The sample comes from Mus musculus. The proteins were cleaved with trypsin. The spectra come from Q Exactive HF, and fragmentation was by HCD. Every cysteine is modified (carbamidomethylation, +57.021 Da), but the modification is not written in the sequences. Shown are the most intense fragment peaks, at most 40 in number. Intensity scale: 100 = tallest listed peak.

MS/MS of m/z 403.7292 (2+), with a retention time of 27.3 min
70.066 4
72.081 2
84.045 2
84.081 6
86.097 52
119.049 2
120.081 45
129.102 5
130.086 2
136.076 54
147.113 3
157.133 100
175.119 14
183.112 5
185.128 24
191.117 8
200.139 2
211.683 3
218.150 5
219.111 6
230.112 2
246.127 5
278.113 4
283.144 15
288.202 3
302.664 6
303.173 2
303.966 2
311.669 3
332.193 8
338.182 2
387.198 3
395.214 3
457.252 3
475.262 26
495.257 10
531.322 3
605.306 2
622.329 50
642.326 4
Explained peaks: 175.119 is y1, 475.262 is y4, 622.329 is y5, 311.669 is y5++, 185.128 is b2, 332.193 is b3, 387.198 is y3-NH3, 457.252 is y4-H2O, 605.306 is y5-NH3, 302.664 is y5-H2O++, 157.133 is a2, 395.214 is precursor-NH3++, 191.117 is int FA-CO, 219.111 is int FA, 230.112 is int TQ, 84.045 is immonium Q-NH3, 86.097 is immonium L/I, 120.081 is immonium F
Proposed peptides:
#1 AIFATQR	95%
Mass error: -1.0 ppm
Share of listed intensity explained: 71%
Backbone bonds with an ion: 3 of 6
Protein match: Glycogen [starch] synthase, muscle (Gys1, Q9Z1E4)
Species: Mus musculus
Order not shown by the fragments: A1-I2, A4-Q6